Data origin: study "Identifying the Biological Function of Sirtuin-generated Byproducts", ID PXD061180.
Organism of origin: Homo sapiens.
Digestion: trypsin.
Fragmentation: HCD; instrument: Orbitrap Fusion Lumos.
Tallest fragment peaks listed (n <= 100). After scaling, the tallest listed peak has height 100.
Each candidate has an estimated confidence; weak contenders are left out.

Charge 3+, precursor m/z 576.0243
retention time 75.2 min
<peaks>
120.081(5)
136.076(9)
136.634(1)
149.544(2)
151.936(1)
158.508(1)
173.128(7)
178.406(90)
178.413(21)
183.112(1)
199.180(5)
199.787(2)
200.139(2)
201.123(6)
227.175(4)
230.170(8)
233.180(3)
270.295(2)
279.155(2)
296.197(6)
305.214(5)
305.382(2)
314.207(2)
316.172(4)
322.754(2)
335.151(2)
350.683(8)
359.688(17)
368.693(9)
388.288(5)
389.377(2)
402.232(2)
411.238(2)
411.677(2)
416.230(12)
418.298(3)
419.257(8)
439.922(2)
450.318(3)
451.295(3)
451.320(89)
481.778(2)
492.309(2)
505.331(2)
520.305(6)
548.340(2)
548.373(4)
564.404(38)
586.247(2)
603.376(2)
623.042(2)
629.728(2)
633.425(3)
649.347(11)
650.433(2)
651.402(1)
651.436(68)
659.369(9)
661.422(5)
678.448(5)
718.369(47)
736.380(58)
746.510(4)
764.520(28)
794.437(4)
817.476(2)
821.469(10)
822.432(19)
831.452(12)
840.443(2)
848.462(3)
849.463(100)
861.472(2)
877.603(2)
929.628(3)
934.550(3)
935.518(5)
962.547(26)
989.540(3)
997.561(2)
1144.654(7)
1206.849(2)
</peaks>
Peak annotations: 451.320 is y1 | 564.404 is y2 | 651.436 is y3 | 764.520 is y4 | 877.603 is y5 | 419.257 is b1 | 520.305 is b2 | 649.347 is b3 | 736.380 is b4 | 849.463 is b5 | 962.547 is b6 | 633.425 is y3-H2O | 746.510 is y4-H2O | 718.369 is b4-H2O | 831.452 is b5-H2O | 1144.654 is b8-H2O | 492.309 is a2 | 821.469 is a5 | 934.550 is a6 | 173.128 is internal SL-CO | 183.112 is internal SL-H2O | 199.180 is internal LI-CO | 201.123 is internal SL | 227.175 is internal LI | 296.197 is internal SLI-H2O | 314.207 is internal SLI | 305.214 is cleaved tag
Peptide call: [TMTpro]-NTESLILSLK[TMTpro] (0.99)
Mods: a TMTpro tag on the N-terminus and a TMTpro tag on K10
Bonds covered: 9 of 9
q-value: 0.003
Measured neutral mass: 1725.051 Da
Residues whose order the peaks leave open: none